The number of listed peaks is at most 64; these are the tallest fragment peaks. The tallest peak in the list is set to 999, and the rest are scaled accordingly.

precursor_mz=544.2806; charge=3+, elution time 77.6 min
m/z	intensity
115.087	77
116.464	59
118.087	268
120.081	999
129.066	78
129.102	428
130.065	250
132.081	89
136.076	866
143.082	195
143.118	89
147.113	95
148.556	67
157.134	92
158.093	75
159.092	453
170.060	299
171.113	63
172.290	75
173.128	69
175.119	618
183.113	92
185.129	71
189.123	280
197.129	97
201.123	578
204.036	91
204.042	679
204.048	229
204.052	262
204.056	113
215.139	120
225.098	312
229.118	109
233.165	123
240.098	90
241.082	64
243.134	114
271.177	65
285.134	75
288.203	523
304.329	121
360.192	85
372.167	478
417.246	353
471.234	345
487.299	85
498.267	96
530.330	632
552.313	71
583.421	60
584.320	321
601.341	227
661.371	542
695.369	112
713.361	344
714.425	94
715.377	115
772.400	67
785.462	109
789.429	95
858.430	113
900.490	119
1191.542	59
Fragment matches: y1+ +R at 175.119; y2+ +I at 288.203; y3+ +E at 417.246; y4+ +L at 530.330; y5+ +M at 661.371; y6+ +Q at 789.429; y12++ at 772.400; b2+ +SH at 225.098; b3+ +F at 372.167; b4+ +V at 471.234; b5+ +L at 584.320; b6+ +E at 713.361; y1-NH3+ at 158.093; y2-NH3+ at 271.177; int LE-CO at 215.139; int LE at 243.134; int HF at 285.134; F immonium at 120.081
Best candidate: SHFVLEEQMLEIR
Probability correct: 99%
Chemical formula: C72H115N19O22S
Theoretical neutral mass: 1629.8185 Da
Precursor error: +0.9 ppm
Backbone bonds with an ion: 12 of 12
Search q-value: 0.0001
Residues whose order the peaks leave open: none

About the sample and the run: Digested with trypsin. Measured on Q Exactive.